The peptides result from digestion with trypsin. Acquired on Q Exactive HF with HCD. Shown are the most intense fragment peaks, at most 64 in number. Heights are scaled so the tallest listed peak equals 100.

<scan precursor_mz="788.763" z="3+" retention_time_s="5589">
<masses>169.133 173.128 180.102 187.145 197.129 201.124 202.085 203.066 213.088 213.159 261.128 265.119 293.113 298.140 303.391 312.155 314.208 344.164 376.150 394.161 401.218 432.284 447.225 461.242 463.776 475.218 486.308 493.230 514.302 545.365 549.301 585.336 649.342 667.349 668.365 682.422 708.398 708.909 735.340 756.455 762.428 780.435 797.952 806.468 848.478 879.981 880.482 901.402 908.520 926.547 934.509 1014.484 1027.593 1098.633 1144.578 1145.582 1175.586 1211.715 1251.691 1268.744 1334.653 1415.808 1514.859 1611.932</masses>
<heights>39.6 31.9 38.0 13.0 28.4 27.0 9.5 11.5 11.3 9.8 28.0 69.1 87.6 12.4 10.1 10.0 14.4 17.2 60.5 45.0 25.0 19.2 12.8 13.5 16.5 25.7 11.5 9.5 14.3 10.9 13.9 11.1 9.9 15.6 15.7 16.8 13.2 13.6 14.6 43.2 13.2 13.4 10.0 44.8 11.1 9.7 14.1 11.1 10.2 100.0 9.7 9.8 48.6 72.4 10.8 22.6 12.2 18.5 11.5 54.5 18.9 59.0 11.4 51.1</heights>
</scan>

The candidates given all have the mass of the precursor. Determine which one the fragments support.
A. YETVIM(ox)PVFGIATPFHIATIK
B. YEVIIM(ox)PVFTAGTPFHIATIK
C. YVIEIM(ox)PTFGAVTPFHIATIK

A

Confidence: near certain
Annotated peaks: 432.28 [y4]; 545.37 [y5]; 682.42 [y6]; 926.55 [y8]; 463.78 [y8(2+)]; 1027.59 [y9]; 514.30 [y9(2+)]; 1098.63 [y10]; 1211.72 [y11]; 1268.74 [y12]; 1415.81 [y13]; 708.40 [y13(2+)]; 1514.86 [y14]; 1611.93 [y15]; 806.47 [y15(2+)]; 879.98 [y16(2+)]; 293.11 [b2]; 394.16 [b3]; 493.23 [b4]; 797.95 [y15-NH3(2+)]; 376.15 [b3-H2O]; 475.22 [b4-H2O]; 735.34 [b6-H2O]; 265.12 [a2]; 169.13 [int PV-CO]; 173.13 [int TV-CO]; 197.13 [int PV]; 201.12 [int TV]; 213.16 [int VI]; 261.13 [int IM(ox)]; 314.21 [int TVI]; 344.16 [int M(ox)PV]; 401.22 [int PVFG]; 461.24 [int TVIM(ox)]; 585.34 [int PVFGIA]; 880.48 [y16(2+) iso1]